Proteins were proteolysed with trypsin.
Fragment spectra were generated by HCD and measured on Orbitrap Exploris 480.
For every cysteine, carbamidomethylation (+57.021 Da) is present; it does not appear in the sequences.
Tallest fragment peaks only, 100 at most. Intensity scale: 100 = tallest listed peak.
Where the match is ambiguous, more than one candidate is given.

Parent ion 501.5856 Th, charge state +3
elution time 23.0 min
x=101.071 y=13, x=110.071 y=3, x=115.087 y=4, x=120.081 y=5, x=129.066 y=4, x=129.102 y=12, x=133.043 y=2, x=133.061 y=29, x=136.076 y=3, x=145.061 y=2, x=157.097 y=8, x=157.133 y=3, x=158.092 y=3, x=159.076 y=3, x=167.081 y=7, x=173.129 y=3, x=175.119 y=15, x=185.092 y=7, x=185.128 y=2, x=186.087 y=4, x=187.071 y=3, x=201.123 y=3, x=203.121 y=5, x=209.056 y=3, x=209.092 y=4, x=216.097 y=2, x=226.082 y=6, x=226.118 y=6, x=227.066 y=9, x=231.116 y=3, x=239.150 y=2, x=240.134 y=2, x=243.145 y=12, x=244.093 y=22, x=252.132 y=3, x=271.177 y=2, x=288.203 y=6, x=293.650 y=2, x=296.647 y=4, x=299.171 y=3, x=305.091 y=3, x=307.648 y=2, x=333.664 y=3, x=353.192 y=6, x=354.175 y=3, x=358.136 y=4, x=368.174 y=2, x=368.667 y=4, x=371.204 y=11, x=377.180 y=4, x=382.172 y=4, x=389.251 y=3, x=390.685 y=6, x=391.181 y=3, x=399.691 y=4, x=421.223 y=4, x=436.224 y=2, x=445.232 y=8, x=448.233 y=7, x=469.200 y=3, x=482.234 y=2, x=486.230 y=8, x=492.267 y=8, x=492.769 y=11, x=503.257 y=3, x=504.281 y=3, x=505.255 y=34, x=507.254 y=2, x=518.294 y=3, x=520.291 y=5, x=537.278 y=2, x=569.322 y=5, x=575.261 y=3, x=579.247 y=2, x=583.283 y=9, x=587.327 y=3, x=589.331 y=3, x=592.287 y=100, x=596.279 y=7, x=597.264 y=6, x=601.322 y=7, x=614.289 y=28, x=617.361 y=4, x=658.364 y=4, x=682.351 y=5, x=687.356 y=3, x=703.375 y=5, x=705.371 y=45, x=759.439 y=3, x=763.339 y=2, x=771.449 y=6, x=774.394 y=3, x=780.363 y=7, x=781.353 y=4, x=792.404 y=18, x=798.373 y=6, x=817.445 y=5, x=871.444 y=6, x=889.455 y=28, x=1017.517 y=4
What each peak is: 175.12 [y1], 288.20 [y2], 448.23 [y3], 505.26 [y4], 592.29 [y5], 296.65 [y5^2], 705.37 [y6], 353.19 [y6^2], 792.40 [y7], 889.46 [y8], 445.23 [y8^2], 1017.52 [y9], 244.09 [b2], 358.14 [b3], 486.23 [b4], 614.29 [b5], 307.65 [b5^2], 798.37 [b7], 399.69 [b7^2], 158.09 [y1-NH3], 271.18 [y2-NH3], 575.26 [y5-NH3], 687.36 [y6-H2O], 774.39 [y7-H2O], 871.44 [y8-H2O], 436.22 [y8-H2O^2], 226.08 [b2-H2O], 227.07 [b2-NH3], 469.20 [b4-NH3], 596.28 [b5-H2O], 597.26 [b5-NH3], 780.36 [b7-H2O], 781.35 [b7-NH3], 390.69 [b7-H2O^2], 391.18 [b7-NH3^2], 216.10 [a2], 145.06 [internal-SG], 157.10 [internal-PS-CO], 167.08 [internal-PS-H2O], 173.13 [internal-SL-CO], 185.09 [internal-PS], 201.12 [internal-SL], 226.12 [internal-QP], 243.15 [internal-NK], 305.09 [internal-SGC], 371.20 [internal-QNK], 101.07 [immonium Q], 133.04 [immonium C(cam)]
Ranking:
1) DQNKQPSLSGCLR: 99%
Mods: only the fixed ones; Elemental formula: C60H103N21O22S; Calculated monoisotopic mass: 1501.7307 Da; Mass error: +2.8 ppm; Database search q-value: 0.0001; Observed mass: 1501.735 Da